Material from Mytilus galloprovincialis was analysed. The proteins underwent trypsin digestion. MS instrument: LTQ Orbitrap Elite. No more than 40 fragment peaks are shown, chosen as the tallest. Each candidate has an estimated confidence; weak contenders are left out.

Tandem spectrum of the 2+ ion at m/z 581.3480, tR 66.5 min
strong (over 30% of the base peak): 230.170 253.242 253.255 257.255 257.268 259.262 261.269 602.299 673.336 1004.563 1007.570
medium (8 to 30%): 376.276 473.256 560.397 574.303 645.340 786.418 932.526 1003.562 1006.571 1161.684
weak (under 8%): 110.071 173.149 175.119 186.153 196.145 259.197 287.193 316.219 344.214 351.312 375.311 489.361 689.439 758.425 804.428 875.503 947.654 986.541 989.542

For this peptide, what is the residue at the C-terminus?
Lysine, K.

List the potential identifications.
(tmt)-GGEEAIK(tmt)
P(correct): 0.99

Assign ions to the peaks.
[(230.170, "intact tag"), (259.197, "a1"), (287.193, "b1"), (316.219, "a2"), (344.214, "b2"), (376.276, "y1"), (473.256, "b3"), (489.361, "y2"), (560.397, "y3"), (574.303, "a4"), (602.299, "b4"), (645.340, "a5"), (673.336, "b5"), (689.439, "y4"), (758.425, "a6"), (786.418, "b6"), (875.503, "y6"), (1161.684, "prec")]

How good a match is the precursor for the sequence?
Calc. m/z 581.3476, error +0.7 ppm.